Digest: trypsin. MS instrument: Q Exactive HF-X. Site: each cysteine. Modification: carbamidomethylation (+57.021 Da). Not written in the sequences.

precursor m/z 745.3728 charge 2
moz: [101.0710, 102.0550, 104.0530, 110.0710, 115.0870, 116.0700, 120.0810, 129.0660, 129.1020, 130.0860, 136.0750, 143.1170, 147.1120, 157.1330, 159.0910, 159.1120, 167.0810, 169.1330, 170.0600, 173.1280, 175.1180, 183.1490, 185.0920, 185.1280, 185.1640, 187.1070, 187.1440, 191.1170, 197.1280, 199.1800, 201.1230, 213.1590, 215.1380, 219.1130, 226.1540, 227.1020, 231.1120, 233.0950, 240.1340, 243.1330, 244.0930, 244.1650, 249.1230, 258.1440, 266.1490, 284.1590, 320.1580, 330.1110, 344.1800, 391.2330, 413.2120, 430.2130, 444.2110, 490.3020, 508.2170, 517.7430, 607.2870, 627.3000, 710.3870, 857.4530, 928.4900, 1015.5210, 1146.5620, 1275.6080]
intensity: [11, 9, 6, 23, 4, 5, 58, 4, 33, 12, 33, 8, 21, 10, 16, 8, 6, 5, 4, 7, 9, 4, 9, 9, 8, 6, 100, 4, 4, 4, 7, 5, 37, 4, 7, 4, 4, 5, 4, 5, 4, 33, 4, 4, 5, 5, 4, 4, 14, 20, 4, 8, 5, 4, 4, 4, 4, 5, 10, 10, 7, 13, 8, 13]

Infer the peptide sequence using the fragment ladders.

The precursor, m/z 745.3728 with charge state 2+, has neutral mass 1488.731 Da.

Start at 19.018 (water plus a proton) and follow the y series from the C-terminus:
y1 147.1120: +128.0942 = K
y2 244.1650: +97.0530 = P
y3 391.2330: +147.0680 = F
y4 490.3020: +99.0690 = V
y6 710.3870: +220.0850 = a mass that would fit G + Y
y7 857.4530: +147.0660 = F
y8 928.4900: +71.0370 = A
y9 1015.5210: +87.0310 = S
y10 1146.5620: +131.0410 = M
y11 1275.6080: +129.0460 = E
Mass difference, last y ion to MH+: 214.13 = a mass that would fit L/I + T

b series from the N-terminal end, starting value H+ (1.007):
b2 215.1380: +214.1307 = a mass that would fit L/I + T
b3 344.1800: +129.0420 = E

So far the sequence reads [214.1307 Da]EMSAF[220.0850 Da]VFPK, with masses in place of the unread parts.

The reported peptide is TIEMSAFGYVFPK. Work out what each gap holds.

The gap of 214.1307 is TI, calculated 214.132.
The gap of 220.0850 is GY, calculated 220.085.
Calculated mass 1488.732 Da; observed 1488.731 Da.

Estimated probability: 0.99
Fragment annotation: 187.1440 a2; 120.0810 immonium F; 215.1380 b2; 129.1020 y1-H2O; 136.0750 immonium Y; 244.1650 y2; 147.1120 y1; 391.2330 y3; 344.1800 b3; 1015.5210 y9; 1275.6080 y11; 130.0860 y1-NH3; 857.4530 y7; 710.3870 y6; 102.0550 immonium E; 1146.5620 y10; 226.1540 y2-H2O; 928.4900 y8; 104.0530 immonium M; 243.1330 internal-IE; 219.1130 internal-AF; 191.1170 internal-AF-CO; 320.1580 internal-GYV; 490.3020 y4; 197.1280 b2-H2O